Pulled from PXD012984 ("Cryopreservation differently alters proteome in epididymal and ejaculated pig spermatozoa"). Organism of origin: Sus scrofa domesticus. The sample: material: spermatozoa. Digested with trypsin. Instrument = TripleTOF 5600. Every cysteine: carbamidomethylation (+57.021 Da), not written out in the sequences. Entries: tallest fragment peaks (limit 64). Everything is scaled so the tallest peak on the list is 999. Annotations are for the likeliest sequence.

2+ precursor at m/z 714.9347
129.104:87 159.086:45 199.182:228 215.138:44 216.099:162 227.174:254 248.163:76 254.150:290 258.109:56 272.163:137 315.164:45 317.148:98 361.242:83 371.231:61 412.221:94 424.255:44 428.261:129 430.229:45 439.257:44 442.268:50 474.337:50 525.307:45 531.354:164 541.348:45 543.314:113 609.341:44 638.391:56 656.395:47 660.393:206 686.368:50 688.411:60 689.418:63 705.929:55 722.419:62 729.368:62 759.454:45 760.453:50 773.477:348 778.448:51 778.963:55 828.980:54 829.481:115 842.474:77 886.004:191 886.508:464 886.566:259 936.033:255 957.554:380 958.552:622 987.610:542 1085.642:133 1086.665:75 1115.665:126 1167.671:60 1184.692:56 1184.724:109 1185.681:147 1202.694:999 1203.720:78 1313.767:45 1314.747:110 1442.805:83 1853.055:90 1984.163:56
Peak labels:
- y2+, 248.163
- y3+, 361.242
- y4+, 474.337
- y5+, 531.354
- y6+, 660.393
- y7+, 773.477
- y8+, 886.566
- y9+, 987.610
- y10+, 1115.665
- y11+, 1202.694
- b2+, 227.174
- b4+, 442.268
- b5+, 543.314
- b6+, 656.395
- y1-H2O+, 129.104
- y11-H2O+, 1184.692
- y11-NH3+, 1185.681
- b4-H2O+, 424.255
- b5-H2O+, 525.307
- b6-H2O+, 638.391
- a2+, 199.182
- precursor-H2O++, 705.929
- int(TI), 215.138
- int(SQ), 216.099
- int(SQT), 317.148
- int(ISQT), 430.229
Putative IDs:
1. LISQTILEGIITK (secure)
PTMs: none
Calculated monoisotopic mass: 1427.8599 Da
Precursor mass error: -3.6 ppm
Matched intensity: 49%
Cleavages seen: 10 of 12
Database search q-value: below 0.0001
Precursor neutral mass: 1427.855 Da
Stretches of unproven order: T12-K13